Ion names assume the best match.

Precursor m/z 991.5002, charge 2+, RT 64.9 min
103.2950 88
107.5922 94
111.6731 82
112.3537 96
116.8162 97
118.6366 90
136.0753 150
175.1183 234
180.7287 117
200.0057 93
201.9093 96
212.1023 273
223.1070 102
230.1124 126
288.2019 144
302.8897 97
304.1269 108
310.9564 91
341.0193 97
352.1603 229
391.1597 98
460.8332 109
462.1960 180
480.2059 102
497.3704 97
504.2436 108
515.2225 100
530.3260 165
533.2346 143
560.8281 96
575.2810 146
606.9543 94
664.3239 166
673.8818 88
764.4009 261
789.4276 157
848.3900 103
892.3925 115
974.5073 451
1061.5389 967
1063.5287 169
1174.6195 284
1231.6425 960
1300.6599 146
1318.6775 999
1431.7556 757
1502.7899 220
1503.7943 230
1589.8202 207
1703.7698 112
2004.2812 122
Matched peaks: {"175.1183": "y1 +R", "288.2019": "y2 +I", "530.3260": "y4 +EL", "789.4276": "y6 +C[+57.0215]V", "974.5073": "y8 +GQ", "1061.5389": "y9 +S", "1174.6195": "y10 +L", "1231.6425": "y11 +G", "1318.6775": "y12 +S", "1431.7556": "y13 +L", "1502.7899": "y14 +A", "1589.8202": "y15 +S", "230.1124": "b3 +AAS", "480.2059": "b5 +YS", "664.3239": "b7 +AL", "1300.6599": "y12-H2O", "212.1023": "b3-H2O", "462.1960": "b5-H2O", "533.2346": "b6-H2O", "136.0753": "imm(Y)", "1503.7943": "y14 M+1"}
Proposed peptide: AASYSALSGLSGQC[+57.0215]VELIR
Confidence: 0.99
Alternative assignments: -
Elemental formula: C84H140N24O29S; Calculated monoisotopic mass: 1980.9939 Da; Explained intensity: 68%; Measured neutral mass: 1980.986 Da

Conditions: Sample species: Actinia fragacea. The sample: material: nematocysts; extract: SDT buffer protein extract, trypsin digest. Peptides were generated by digestion with trypsin. Source instrument: Q Exactive HF.